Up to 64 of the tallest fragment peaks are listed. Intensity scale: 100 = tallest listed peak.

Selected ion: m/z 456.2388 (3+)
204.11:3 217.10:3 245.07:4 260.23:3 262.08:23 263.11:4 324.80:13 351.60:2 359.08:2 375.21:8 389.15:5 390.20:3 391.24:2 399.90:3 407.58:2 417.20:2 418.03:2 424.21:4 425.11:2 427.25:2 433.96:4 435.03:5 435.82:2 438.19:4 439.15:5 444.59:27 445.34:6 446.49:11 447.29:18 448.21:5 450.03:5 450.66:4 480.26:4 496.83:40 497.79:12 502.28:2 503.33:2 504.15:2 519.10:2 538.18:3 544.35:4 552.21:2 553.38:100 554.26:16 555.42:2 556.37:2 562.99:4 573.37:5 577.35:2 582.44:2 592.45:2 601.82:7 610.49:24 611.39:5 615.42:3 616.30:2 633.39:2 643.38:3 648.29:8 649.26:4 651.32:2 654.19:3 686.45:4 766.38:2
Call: FNLSEKPAFEGK [99%]
Chemical formula: C63H95N15O19
Theoretical neutral mass: 1365.6929 Da
Error: +1.2 ppm
Explained intensity: 54%
Bond coverage: 6 of 11
Source protein: carotenoid 9,10-dioxygenase (KP509_01G106600, A0A8T2VMP8)
Residues: 505-516
Neutral mass: 1365.695 Da
Fragment annotation: {"553.38": "y10++", "496.83": "y9++", "444.59": "b8++ or y8-H2O++", "610.49": "y11++", "262.08": "b2", "324.80": "y6++", "375.21": "b3", "648.29": "y6", "649.26": "y6 M+1", "480.26": "y4", "204.11": "y2"}

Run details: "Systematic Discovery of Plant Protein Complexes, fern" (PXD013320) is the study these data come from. The origin of the sample is Ceratopteris richardii. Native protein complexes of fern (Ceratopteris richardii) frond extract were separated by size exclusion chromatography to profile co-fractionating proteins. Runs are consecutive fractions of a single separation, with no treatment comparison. The sample: run type: fraction series; material: frond extract; extract: native extract, size exclusion chromatography. The proteins underwent trypsin digestion. Acquisition instrument: Orbitrap Fusion. MS2 resolution: low (0.5 m/z tolerance).